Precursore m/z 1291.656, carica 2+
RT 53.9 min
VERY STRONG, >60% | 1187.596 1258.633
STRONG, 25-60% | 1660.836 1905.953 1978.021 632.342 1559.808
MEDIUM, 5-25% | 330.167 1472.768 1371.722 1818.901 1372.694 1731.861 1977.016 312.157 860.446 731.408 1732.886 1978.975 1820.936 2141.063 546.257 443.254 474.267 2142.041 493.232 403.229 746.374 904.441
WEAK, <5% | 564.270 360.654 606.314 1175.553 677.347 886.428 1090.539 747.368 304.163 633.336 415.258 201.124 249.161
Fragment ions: y2 = 304.163, y3 = 403.229, y4 = 474.267, y6 = 632.342, y7 = 731.408, y8 = 860.446, y10 = 1090.539, y11 = 1187.596, y12 = 1258.633, y13 = 1371.722, y14 = 1472.768, y15 = 1559.808, y16 = 1660.836, y17 = 1731.861, y18 = 1818.901, y19 = 1905.953, y20 = 1977.016, b2 = 201.124, b3 = 330.167, b4 = 443.254, b5 = 606.314, b6 = 677.347, b3-H2O = 312.157, b7-H2O = 746.374, b9-H2O = 904.441, a4 = 415.258, internal SELY = 493.232, y20 13C = 1978.021
Peptide: LSELYASSATSTIAPTEEVGTAVER, probability 99%
PTMs: none | Molecular formula: C110H180N28O43 | Theoretical neutral mass: 2581.2759 Da | Intensity explained: 84% | Bonds covered: 20 of 24 | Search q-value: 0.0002 | Protein: Small ribosomal subunit protein eS1 (rps3a, Q54ZW5) | Location: 241-265 | Measured neutral mass: 2581.297 Da

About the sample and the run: The origin of the sample is Dictyostelium discoideum. The peptides come from proteins digested with trypsin. Spectra were acquired by HCD fragmentation; the instrument was Q Exactive.